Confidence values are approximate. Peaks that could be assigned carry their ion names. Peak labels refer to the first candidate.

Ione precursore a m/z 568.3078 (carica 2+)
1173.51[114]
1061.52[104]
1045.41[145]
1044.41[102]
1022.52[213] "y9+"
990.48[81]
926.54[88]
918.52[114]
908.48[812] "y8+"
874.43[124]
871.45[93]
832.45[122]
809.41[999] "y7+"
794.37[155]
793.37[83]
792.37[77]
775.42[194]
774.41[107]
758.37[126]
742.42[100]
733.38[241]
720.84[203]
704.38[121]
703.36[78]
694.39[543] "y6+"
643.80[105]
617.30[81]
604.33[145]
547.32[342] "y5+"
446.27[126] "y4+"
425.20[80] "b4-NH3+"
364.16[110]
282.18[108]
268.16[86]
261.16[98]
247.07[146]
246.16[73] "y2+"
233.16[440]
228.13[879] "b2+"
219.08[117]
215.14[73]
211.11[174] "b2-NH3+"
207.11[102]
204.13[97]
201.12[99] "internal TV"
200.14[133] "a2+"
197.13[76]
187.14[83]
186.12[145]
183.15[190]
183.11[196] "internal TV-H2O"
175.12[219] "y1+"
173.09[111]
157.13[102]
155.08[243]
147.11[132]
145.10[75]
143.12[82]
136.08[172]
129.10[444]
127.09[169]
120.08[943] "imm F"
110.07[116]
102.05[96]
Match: LNVDFTTVAR (0.99)
Mods: none
Molecular formula: C50H82N14O16
Precursor mass error: -2.0 ppm
Matched intensity: 47%
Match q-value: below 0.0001
Neutral mass: 1134.601 Da
Order not fixed by the main ion series: T7-V8
Likely interfering peptide: SKADLDQIVETSLQR/3 at m/z 568.30, with 733.38 [y6+]; 758.37 [b7+]; 832.45 [y7+]; 871.45 [b8+]

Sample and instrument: Protease used: trypsin. Mass spectrometer Orbitrap Exploris 480, fragmentation HCD.